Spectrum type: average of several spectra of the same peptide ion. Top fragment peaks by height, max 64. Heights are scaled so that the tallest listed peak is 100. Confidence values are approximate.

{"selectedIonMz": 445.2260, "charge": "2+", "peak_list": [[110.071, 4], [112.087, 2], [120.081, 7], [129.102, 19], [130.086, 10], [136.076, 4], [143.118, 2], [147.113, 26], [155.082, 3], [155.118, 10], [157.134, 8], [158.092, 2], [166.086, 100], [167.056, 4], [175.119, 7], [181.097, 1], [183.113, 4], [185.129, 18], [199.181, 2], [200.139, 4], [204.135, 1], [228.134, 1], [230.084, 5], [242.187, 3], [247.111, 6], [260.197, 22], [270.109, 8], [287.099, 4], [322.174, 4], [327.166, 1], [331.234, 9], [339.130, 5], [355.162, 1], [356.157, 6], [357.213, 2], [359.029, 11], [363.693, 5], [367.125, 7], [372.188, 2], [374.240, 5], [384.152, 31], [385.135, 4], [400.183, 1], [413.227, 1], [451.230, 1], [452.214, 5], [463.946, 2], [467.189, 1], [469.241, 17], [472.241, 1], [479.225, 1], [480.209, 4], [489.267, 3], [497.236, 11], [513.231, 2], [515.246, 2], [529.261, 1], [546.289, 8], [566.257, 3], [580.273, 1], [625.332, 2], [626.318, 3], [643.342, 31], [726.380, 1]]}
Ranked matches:
* VM(ox)PGDNIK | 99%
Molecular formula: C37H64N10O13S
Theoretical neutral mass: 888.4375 Da
Backbone bonds with an ion: 6 of 7
Ion assignments:
- y1-18, 129.102
- y1-17, 130.086
- y1, 147.113
- b2-64, 183.113
- y2-18, 242.187
- b2, 247.111
- y2, 260.197
- int(PGD), 270.109
- int(GDN), 287.099
- y6^2+, 322.174
- y3-17, 357.213
- y3, 374.240
- int(PGDN), 384.152
- int(GDNI), 400.183
- parent-64^2+, 413.227
- b5-64, 452.214
- y4-17, 472.241
- y4, 489.267
- int(PGDNI), 497.236
- y5-17, 529.261
- y5, 546.289
- b6-64, 566.257
- y6-18, 625.332
- y6-17, 626.318
- y6, 643.342
- y7-64, 726.380

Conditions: This one is from Escherichia coli. Peptide fragmentation: HCD.